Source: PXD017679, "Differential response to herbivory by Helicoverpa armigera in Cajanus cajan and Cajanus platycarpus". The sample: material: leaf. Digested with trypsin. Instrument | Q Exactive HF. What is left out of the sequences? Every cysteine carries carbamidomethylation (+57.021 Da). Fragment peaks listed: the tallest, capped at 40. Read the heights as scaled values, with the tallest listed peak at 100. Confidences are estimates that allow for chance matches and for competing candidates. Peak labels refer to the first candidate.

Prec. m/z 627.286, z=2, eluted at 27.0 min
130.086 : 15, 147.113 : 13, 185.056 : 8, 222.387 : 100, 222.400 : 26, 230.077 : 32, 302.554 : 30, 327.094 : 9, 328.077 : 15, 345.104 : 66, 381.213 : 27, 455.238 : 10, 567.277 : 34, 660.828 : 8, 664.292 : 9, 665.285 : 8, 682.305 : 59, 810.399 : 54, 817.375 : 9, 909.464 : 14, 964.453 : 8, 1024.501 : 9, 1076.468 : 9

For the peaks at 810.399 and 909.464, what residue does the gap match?
Delta = 99.065; match: valine (V) (residue mass 99.068).

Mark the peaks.
y1-NH3 at 130.09 | y1 at 147.11 | b2 at 230.08 | b3-H2O at 327.09 | b3-NH3 at 328.08 | b3 at 345.10 | y3 at 381.21 | y8²⁺ at 455.24 | y5 at 567.28 | y6-H2O at 664.29 | y6 at 682.31 | y7 at 810.40 | y8 at 909.46 | y9 at 1024.50

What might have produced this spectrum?
DNDVKN(deam)GESFK
Confidence in the match: 0.99

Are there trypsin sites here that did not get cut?
Cleavage did not occur after K5; the total is 1.

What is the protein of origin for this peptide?
Aminotransferase y4uB (KK1_021684, A0A151TM08), residues 62 to 72.